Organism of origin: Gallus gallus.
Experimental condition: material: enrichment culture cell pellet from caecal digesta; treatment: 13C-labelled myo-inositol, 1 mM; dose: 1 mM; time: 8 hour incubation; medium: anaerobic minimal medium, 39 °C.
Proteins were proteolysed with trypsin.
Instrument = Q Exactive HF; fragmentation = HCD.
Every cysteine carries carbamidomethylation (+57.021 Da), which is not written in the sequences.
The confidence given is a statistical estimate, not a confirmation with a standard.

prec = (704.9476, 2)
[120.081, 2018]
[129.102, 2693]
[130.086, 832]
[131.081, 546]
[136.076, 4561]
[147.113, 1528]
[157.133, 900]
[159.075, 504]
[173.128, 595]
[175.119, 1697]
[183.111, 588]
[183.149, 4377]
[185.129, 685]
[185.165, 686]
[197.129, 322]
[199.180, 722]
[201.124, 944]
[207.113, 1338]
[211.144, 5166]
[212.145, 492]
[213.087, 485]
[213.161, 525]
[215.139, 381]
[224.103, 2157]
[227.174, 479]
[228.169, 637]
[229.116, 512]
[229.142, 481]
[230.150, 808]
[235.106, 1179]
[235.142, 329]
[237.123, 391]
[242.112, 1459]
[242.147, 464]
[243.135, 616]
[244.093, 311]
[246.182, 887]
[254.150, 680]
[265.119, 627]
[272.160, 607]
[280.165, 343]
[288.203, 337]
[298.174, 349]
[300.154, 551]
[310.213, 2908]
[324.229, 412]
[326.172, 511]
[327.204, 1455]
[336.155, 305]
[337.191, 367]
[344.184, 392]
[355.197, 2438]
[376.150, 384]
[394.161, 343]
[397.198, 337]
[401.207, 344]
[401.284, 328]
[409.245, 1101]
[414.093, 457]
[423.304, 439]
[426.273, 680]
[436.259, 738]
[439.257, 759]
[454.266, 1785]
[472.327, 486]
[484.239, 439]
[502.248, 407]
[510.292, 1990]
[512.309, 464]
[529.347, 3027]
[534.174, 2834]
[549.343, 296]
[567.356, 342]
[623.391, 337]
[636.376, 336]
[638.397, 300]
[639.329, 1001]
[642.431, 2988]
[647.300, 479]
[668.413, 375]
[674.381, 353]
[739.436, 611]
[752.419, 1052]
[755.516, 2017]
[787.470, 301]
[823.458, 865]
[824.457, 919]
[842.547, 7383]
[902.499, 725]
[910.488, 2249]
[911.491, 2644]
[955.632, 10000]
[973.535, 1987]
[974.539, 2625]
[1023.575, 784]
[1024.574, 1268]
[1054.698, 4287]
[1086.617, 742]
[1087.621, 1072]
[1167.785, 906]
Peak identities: 175.119 (y1); 224.103 (b3-H2O); 242.112 (b3); 280.165 (internal-SPL-H2O); 288.203 (y2); 298.174 (internal-SPL); 310.213 (internal-PLV); 327.204 (a4); 337.191 (b4-H2O); 355.197 (b4); 401.284 (y3); 426.273 (a5); 436.259 (b5-H2O); 454.266 (b5); 472.327 (y4); 529.347 (y5); 549.343 (b6-H2O); 567.356 (b6); 636.376 (b7-H2O); 642.431 (y6); 755.516 (y7); 842.547 (y8); 955.632 (y9); 1054.698 (y10); 1167.785 (y11)
ID: GSPLVISLIGALLR
Estimated probability: 0.99
PTMs: none
Chemical formula: C65H117N17O17
Calculated mass: 1407.8813 Da
Error: -0.5 ppm
Explained intensity: 40%
Bonds covered: 11 of 13
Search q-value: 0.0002
Source protein: Apoptotic protease-activating factor 1 (APAF1, A0A8V0Y7E8)
Taxon: Gallus gallus
Precursor neutral mass: 1407.881 Da